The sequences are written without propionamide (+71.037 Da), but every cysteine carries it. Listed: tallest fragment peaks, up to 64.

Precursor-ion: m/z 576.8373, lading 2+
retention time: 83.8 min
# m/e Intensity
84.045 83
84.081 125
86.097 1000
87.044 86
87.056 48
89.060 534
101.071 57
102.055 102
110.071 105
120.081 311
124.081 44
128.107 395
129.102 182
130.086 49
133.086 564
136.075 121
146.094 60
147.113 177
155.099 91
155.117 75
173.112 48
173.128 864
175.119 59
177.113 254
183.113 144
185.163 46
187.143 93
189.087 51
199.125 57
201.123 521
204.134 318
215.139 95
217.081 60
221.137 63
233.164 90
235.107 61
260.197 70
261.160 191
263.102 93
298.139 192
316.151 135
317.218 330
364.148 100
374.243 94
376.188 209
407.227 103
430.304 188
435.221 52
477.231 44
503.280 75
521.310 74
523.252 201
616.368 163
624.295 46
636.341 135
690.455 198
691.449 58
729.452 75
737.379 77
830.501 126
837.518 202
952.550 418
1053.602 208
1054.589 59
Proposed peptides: {"VTDFLFLLGK": "99%"}
Modified residues: none
Elemental formula: C57H89N11O14
Calculated mass: 1151.6590 Da
Mass error: +0.9 ppm
Explained intensity: 62%
Bond coverage: 8 of 9
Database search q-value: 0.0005
Measured neutral mass: 1151.660 Da
Residues the ladder does not order: L5-F6
Assigned peaks: 84.081 immonium K-NH3, 86.097 immonium L/I, 120.081 immonium F, 129.102 y1-H2O, 130.086 y1-NH3, 147.113 y1, 173.128 a2, 183.113 b2-H2O, 189.087 int. TD-CO, 201.123 b2, 204.134 y2, 217.081 int. TD, 233.164 int. FL-CO, 235.107 int. DF-CO, 261.160 int. FL, 263.102 int. DF, 298.139 b3-H2O, 316.151 b3, 317.218 y3, 364.148 int. TDF, 374.243 int. LFL, 376.188 int. DFL, 430.304 y4, 477.231 int. TDFL, 521.310 int. FLFL, 523.252 int. DFLF, 690.455 y6, 837.518 y7, 952.550 y8, 1053.602 y9

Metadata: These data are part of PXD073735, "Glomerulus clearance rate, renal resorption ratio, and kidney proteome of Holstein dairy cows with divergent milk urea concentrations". Sample origin: Bos taurus. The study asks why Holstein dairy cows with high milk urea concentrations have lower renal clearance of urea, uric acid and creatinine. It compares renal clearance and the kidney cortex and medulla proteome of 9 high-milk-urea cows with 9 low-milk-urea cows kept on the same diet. Conditions of this sample: strain: German Holstein; material: kidney cortex and medulla; medium: total mixed ration, 15% crude protein. The peptides come from proteins digested with trypsin. The instrument was Q Exactive HF.